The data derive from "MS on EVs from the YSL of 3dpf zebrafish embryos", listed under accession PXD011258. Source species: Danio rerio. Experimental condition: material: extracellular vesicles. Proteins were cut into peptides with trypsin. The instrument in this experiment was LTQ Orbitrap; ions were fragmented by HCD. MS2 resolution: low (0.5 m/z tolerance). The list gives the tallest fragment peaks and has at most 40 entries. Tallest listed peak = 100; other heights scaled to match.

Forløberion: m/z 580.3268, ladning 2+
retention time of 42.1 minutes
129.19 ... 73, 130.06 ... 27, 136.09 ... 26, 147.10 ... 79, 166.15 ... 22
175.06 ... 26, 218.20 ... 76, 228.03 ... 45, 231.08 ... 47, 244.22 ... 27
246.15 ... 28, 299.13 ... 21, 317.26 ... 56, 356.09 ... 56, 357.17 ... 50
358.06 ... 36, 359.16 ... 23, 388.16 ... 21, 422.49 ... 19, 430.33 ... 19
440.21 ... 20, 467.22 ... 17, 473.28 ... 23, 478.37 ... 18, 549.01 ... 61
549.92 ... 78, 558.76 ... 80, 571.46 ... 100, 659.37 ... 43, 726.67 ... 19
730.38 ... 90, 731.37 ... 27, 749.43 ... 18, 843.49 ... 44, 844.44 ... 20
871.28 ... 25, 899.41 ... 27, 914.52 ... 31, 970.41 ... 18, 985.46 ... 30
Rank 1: SSAALAWTKPK (99%)
Chemical formula: C53H86N14O15
Precursor mass error: -0.6 ppm
Matched intensity: 53%
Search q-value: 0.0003
Neutral mass: 1158.639 Da
Residues whose order the peaks leave open: T8-K9, P10-K11
Fragment ions:
  147.10 y1 or a2
  175.06 b2
  218.20 a3
  228.03 b3-H2O
  244.22 y2
  246.15 b3
  299.13 b4-H2O
  317.26 b4
  422.49 y7^2
  430.33 b5
  473.28 y4
  571.46 prec-H2O^2
  659.37 y5
  730.38 y6
  731.37 y6 isotope
  843.49 y7
  844.44 y7 isotope
  899.41 b9-NH3
  914.52 y8
  985.46 y9